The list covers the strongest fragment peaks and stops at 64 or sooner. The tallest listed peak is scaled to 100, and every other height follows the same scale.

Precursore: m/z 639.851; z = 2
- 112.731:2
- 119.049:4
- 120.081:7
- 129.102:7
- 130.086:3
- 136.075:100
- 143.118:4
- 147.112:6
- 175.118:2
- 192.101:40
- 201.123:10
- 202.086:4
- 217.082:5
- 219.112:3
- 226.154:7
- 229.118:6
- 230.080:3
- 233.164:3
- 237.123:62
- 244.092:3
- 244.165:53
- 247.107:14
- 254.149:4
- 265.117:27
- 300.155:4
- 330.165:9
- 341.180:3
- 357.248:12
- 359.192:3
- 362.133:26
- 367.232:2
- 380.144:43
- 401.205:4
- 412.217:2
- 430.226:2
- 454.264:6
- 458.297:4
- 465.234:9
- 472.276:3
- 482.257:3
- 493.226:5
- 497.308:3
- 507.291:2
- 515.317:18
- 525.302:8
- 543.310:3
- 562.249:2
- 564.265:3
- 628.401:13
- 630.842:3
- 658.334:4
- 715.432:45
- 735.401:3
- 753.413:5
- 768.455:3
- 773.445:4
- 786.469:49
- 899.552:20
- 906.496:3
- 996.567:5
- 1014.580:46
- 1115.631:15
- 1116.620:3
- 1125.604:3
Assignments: 147.112 -> y1; 244.165 -> y2; 357.248 -> y3; 458.297 -> y4; 515.317 -> y5; 628.401 -> y6; 715.432 -> y7; 786.469 -> y8; 899.552 -> y9; 1014.580 -> y10; 1115.631 -> y11; 265.117 -> b2; 380.144 -> b3; 493.226 -> b4; 564.265 -> b5; 129.102 -> y1-H2O; 130.086 -> y1-NH3; 226.154 -> y2-H2O; 497.308 -> y5-H2O; 768.455 -> y8-H2O; 996.567 -> y10-H2O; 247.107 -> b2-H2O; 362.133 -> b3-H2O; 237.123 -> a2; 465.234 -> a4; 630.842 -> p-H2O^2+; 201.123 -> int(SL); 217.082 -> int(TD); 229.118 -> int(DL); 300.155 -> int(DLA); 330.165 -> int(TDL); 359.192 -> int(SLGT); 401.205 -> int(TDLA); 136.075 -> immonium Y
Putative IDs:
  YTDLASLGTLPK (99%)
PTMs: none
Molecular formula: C58H95N13O19
Calculated monoisotopic mass: 1277.6867 Da
Bonds covered: 11 of 11

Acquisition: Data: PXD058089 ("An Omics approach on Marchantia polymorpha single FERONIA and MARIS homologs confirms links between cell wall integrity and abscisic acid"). Sample species: Marchantia polymorpha. Protein cleavage by trypsin. The instrument was Q Exactive Plus, and the fragmentation method was HCD.